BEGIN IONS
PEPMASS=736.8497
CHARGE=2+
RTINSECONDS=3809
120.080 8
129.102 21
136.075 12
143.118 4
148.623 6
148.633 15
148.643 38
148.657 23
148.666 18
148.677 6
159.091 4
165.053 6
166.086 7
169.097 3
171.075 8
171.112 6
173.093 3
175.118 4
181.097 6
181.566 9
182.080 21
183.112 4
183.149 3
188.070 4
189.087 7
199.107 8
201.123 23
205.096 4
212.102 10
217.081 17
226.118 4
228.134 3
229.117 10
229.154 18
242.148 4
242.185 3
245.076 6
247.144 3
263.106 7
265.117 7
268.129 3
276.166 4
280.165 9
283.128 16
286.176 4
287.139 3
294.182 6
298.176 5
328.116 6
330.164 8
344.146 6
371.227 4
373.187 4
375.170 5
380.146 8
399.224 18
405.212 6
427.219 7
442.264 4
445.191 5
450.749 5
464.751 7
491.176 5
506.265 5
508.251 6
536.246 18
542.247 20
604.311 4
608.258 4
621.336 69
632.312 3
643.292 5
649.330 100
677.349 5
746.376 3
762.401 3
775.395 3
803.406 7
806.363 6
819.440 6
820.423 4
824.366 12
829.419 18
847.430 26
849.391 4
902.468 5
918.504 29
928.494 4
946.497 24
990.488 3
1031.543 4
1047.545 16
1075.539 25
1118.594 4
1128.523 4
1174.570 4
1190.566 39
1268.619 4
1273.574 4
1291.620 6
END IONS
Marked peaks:
182.080 y1
283.128 y2
824.366 y7
373.187 b3
536.246 b4
649.330 b5
746.376 b6
847.430 b7
946.497 b8
1075.539 b9
1190.566 b10
1291.620 b11
265.117 y2-18
380.146 y3-18
608.258 y5-18
806.363 y7-18
829.419 b7-18
928.494 b8-18
464.751 b8-18^2+
508.251 a4
621.336 a5
819.440 a7
918.504 a8
1047.545 a9
280.165 internal PTV-18
298.176 internal PTV
330.164 internal TVE
344.146 internal VED
427.219 internal PTVE
445.191 internal TVED
542.247 internal PTVED
643.292 internal PTVEDT
136.075 immonium Y
Proposed peptide: RESYIPTVEDTY - confident
Mods: none | Chemical formula: C65H97N15O24 | Matched intensity: 54% | Bond coverage: 9 of 11 | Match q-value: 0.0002 | Protein match: GTP-binding protein Di-Ras2 (DIRAS2, Q96HU8) | Location: 33-44

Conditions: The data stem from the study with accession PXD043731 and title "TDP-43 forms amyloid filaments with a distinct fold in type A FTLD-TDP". Biological source: Homo sapiens. The peptides come from proteins digested with chymotrypsin. Instrument: Orbitrap Eclipse (fragmentation by HCD).